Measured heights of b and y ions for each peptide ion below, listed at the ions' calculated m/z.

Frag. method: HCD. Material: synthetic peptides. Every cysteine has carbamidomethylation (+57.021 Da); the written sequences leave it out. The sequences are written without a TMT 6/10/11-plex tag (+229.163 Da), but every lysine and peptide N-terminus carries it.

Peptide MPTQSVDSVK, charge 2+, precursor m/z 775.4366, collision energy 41
361.21: 100 [b1]
376.28: 82 [y1]
458.26: 6 [b2]
475.34: 20 [y2]
559.31: 11 [b3]
562.38: 79 [y3]
677.40: 31 [y4]
687.37: 14 [b4]
774.40: 13 [b5]
776.47: 11 [y5]
863.50: 18 [y6]
873.47: 4 [b6]
988.50: 13 [b7]
991.56: 5 [y7]
1075.53: 5 [b8]
1092.61: 5 [y8]
1174.60: 2 [b9]
1189.66: 13 [y9]

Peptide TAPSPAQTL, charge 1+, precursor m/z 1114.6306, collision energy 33
132.10: 2 [y1]
331.22: 40 [b1]
361.21: 5 [y3]
402.26: 100 [b2]
499.31: 9 [b3]
529.30: 45 [y5]
586.34: 71 [b4]
616.33: 5 [y6]
683.39: 2 [b5]
713.38: 35 [y7]
754.43: 29 [b6]
784.42: 16 [y8]
882.49: 33 [b7]
983.54: 14 [b8]

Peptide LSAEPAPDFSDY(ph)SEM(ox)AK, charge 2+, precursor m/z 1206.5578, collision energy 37
343.25: 38 [b1]
376.28: 33 [y1]
430.29: 36 [b2]
447.31: 23 [y2]
501.32: 43 [b3]
594.35: 5 [y3]
630.37: 100 [b4]
723.39: 2 [y4]
727.42: 17 [b5]
798.46: 29 [b6]
810.42: 3 [y5]
1010.54: 14 [b8]
1053.45: 3 [y6]
1157.60: 4 [b9]
1168.48: 1 [y7]
1359.66: 4 [b11]
1402.58: 2 [y9]
1614.66: 1 [y11]